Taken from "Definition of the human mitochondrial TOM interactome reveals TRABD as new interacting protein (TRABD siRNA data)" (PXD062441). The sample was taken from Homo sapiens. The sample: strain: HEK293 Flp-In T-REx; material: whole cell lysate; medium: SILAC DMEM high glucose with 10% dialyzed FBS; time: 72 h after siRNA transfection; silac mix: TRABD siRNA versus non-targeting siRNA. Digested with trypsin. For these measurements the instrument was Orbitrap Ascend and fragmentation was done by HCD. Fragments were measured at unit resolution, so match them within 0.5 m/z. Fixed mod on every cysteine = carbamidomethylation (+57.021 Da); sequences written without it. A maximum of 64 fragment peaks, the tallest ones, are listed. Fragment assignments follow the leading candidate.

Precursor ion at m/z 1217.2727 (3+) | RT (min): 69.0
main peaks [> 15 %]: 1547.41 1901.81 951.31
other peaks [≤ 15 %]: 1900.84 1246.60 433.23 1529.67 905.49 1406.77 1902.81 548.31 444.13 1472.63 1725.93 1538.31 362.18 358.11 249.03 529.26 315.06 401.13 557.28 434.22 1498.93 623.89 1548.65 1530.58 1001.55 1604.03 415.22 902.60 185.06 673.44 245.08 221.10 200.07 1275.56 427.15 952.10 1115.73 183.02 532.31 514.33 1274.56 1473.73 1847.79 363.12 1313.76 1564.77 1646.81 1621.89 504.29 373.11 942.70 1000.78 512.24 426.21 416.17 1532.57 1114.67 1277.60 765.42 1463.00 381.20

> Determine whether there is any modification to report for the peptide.
Yes, it carries a heavy SILAC label on R12 and a heavy SILAC label on R33.

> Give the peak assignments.
* 185.06 = y1
* 548.31 = y4
* 905.49 = y7
* 1246.60 = y10
* 623.89 = y10^2+
* 1472.63 = y12
* 1529.67 = y13
* 765.42 = y13^2+
* 1313.76 = y23^2+
* 1406.77 = y25^2+
* 1498.93 = y27^2+
* 1547.41 = y28^2+
* 1604.03 = y29^2+
* 1725.93 = y31^2+
* 200.07 = b2
* 315.06 = b3
* 444.13 = b4
* 557.28 = b5
* 1277.60 = b12
* 1538.31 = y28-H2O^2+
* 183.02 = b2-NH3
* 426.21 = b4-H2O
* 427.15 = b4-NH3
* 529.26 = a5
* 1473.73 = y12 iso1
* 1530.58 = y13 iso1

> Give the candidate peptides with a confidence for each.
AQDEIPALSVSR[Label:13C(6)15N(4)]PQTGLSFLGPEPEDLEDLYSR[Label:13C(6)15N(4)]
Assignment confidence: 99%

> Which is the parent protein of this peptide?
26S proteasome regulatory subunit 6B (PSMC4, P43686), residues 11 to 43.

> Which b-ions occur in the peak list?
b2, b3, b4, b5 and b12.

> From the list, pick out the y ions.
y1, y4, y7, y10, y12, y13, y23, y25, y27, y28, y29 and y31.

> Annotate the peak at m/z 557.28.
The identity of the m/z 557.28 peak is b5: the first 5 residues (AQDEI), charge 1+.